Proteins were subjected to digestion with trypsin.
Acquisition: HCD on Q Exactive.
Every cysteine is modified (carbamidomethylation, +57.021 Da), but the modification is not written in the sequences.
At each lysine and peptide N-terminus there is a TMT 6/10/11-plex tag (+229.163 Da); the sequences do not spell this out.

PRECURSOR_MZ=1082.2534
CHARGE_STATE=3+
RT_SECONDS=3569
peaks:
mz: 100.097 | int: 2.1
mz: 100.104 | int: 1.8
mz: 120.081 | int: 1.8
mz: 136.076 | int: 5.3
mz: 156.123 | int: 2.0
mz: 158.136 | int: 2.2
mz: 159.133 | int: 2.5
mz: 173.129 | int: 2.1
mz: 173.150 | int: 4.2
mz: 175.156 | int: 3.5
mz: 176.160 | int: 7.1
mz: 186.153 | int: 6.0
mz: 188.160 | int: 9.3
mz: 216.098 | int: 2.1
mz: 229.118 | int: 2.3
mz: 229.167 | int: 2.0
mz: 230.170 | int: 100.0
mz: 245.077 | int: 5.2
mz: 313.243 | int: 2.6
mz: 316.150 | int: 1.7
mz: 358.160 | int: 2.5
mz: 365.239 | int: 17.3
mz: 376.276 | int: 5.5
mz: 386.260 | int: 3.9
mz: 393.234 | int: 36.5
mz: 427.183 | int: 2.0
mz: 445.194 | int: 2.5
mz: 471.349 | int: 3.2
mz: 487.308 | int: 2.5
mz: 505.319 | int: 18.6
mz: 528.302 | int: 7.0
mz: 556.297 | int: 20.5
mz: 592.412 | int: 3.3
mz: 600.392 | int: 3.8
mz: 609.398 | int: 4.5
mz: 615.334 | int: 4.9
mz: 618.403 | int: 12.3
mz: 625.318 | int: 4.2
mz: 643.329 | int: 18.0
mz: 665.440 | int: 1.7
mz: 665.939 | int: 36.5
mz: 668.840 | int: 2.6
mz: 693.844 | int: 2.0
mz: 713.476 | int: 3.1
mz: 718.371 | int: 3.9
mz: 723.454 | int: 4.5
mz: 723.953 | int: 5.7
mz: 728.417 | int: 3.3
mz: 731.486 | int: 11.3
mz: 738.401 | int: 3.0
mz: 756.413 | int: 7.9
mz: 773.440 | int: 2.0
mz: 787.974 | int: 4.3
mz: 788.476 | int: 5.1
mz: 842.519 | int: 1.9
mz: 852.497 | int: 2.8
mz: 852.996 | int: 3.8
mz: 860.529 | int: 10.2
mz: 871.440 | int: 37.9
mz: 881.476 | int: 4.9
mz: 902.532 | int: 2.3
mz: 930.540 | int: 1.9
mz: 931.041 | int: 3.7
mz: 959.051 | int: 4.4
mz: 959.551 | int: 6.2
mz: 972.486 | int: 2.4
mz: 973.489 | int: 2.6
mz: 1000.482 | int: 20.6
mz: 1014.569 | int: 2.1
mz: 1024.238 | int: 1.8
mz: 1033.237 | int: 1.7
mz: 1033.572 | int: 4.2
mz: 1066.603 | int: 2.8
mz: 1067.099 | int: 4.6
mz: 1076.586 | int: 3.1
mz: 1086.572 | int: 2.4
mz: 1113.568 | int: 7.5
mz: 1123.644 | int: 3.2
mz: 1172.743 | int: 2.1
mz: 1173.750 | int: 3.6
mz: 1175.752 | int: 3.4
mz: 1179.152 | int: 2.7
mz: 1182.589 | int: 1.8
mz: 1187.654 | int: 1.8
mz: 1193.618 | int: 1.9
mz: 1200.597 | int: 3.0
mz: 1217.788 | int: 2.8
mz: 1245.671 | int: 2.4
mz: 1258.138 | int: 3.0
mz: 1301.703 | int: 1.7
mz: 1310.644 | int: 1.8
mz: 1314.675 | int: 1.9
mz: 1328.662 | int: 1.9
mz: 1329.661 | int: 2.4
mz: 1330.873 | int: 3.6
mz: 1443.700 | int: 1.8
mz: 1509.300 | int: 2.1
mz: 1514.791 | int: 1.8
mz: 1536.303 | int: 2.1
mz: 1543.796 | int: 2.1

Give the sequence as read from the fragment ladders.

The precursor ion at m/z 1082.2534 carries charge 3+, so its neutral mass is 3243.738 Da.

Beginning at water plus a proton (19.018), read the y ions from the C-terminus:
y2 505.319: +486.301 = a gap, perhaps E + K(+229.16)
y3 618.403: +113.084 = L/I
y4 731.486: +113.083 = L/I
y5 860.529: +129.043 = E
y6 1217.788: +357.259 = K(+229.16)
y7 1330.873: +113.085 = L/I
The gap from the last y ion to the whole peptide (MH+) is 1913.87, which corresponds to an unresolved gap

We read the b series from the N-terminus, starting from a proton (1.007):
b1 393.234: +392.227 = Y with the terminal +229.16
b2 556.297: +163.063 = Y
b3 643.329: +87.032 = S
b4 756.413: +113.084 = L/I
b5 871.440: +115.027 = D
b6 1000.482: +129.042 = E
b7 1113.568: +113.086 = L/I
b8 1200.597: +87.029 = S
b9 1328.662: +128.065 = Q

Across the two ladders, b 1328.662 to the complement of y 1330.873: 586.22 = an unresolved gap

Combined: YYSLDELSQ[586.22 Da]LKELL[486.301 Da]. These steps give only the mass of each gap. I and L are not distinguished.

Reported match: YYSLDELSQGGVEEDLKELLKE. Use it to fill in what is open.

Gap 586.22 -> GGVEED (586.223)
Gap 486.301 -> K[+229.1629]E (486.300)
Whole peptide: calculated 3243.737 Da, measured 3243.738.

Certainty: high
Peak labels: y2 +KE (505.319) | y3 +L (618.403) | y4 +L (731.486) | y5 +E (860.529) | y6 +K (1217.788) | y6²⁺ (609.398) | y7 +L (1330.873) | y7²⁺ (665.939) | y8²⁺ +D (723.454) | y9²⁺ +E (787.974) | y10²⁺ +E (852.497) | y12²⁺ +GV (930.540) | y13²⁺ +G (959.051) | y15²⁺ +SQ (1066.603) | y17²⁺ +EL (1187.654) | b1 +Y (393.234) | b2 +Y (556.297) | b3 +S (643.329) | b4 +L (756.413) | b5 +D (871.440) | b6 +E (1000.482) | b7 +L (1113.568) | b8 +S (1200.597) | b9 +Q (1328.662) | y2-H2O (487.308) | y3-H2O (600.392) | y4-H2O (713.476) | y5-H2O (842.519) | y14-NH3²⁺ (1014.569) | y17-NH3²⁺ (1179.152) | b3-H2O (625.318) | b4-H2O (738.401) | b8-H2O (1182.589) | b9-H2O (1310.644) | a1 (365.239) | a2 (528.302) | a3 (615.334) | a4 (728.417) | a6 (972.486) | precursor-NH3³⁺ (1076.586) | int SQ (216.098) | int LD (229.118) | int DE (245.077) | int SLD (316.150) | int LDE (358.160) | int SLDE (445.194) | int LK (471.349) | immonium Y (136.076) | intact tag (230.170) | y8²⁺ isotope (723.953) | y9²⁺ isotope (788.476) | y10²⁺ isotope (852.996) | y12²⁺ isotope (931.041) | y13²⁺ isotope (959.551) | a6 isotope (973.489) | y15²⁺ isotope (1067.099) | b9 isotope (1329.661)